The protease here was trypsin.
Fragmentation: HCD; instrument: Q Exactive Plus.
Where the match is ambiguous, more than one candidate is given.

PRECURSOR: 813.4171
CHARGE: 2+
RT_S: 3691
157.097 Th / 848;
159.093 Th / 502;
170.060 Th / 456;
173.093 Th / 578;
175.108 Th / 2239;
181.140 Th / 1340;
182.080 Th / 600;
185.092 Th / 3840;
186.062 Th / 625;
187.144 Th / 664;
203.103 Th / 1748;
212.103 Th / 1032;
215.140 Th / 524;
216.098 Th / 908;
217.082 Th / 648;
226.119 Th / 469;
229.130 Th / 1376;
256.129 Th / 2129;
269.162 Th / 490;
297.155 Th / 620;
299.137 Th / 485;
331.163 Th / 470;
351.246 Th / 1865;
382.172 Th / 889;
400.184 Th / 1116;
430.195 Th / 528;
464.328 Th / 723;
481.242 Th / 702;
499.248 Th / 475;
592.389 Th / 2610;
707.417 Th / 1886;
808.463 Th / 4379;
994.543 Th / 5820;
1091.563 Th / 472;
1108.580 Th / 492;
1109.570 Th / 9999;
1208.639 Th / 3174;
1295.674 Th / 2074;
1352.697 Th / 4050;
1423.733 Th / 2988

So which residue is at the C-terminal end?
It is arginine (R).

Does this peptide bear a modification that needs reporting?
Yes, report a heavy SILAC label on R15.

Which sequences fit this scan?
TTAGSVDWTDQLGLR[+6.0201] [very strong]

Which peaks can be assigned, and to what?
159.093 -> W immonium, 173.093 -> internal TA, 175.108 -> a2, 181.140 -> y1, 185.092 -> b2-H2O, 203.103 -> b2, 216.098 -> internal AGS, 217.082 -> internal TD, 256.129 -> b3-H2O, 331.163 -> b4, 351.246 -> y3, 400.184 -> b5-H2O, 464.328 -> y4, 499.248 -> b6-H2O, 592.389 -> y5, 707.417 -> y6, 808.463 -> y7, 994.543 -> y8, 1091.563 -> y9-H2O, 1109.570 -> y9, 1208.639 -> y10, 1295.674 -> y11, 1352.697 -> y12, 1423.733 -> y13

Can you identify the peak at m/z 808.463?
m/z 808.463 is y7: the last 7 residues (TDQLGLR), charge 1+.